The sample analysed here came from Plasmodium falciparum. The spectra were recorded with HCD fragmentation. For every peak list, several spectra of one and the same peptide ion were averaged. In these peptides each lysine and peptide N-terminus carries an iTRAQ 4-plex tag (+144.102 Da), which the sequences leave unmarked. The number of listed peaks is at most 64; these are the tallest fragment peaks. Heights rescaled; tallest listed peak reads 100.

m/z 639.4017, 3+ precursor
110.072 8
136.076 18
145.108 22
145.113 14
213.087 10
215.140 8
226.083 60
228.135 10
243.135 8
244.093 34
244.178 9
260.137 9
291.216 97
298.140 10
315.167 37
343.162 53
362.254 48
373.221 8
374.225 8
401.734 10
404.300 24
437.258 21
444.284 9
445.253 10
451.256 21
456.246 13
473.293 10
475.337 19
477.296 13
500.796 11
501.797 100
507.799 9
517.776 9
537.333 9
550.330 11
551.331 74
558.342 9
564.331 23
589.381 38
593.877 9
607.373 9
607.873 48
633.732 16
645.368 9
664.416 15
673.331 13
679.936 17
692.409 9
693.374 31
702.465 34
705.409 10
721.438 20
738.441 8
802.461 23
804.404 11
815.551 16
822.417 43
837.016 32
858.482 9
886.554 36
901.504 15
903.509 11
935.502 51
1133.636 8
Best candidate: VSNLGKDVIINIAK
Assignment confidence: 99%
Chemical formula: C78[13C]9H154N21[15N]3O23 | Calculated monoisotopic mass: 1915.1832 Da | Intensity explained: 48%
Assignments:
291.22  y1+
362.25  y2+
475.34  y3+
589.38  y4+
702.47  y5+
815.55  y6+
679.94  y10++
837.02  y13++
244.18  b1+
445.25  b3+
558.34  b4+
444.28  b6++
501.80  b7++
551.33  b8++
607.87  b9++
664.42  b10++
721.44  b11++
633.73  parent-NH3+++
228.14  int. NL
315.17  int. SNL
145.11  tag ion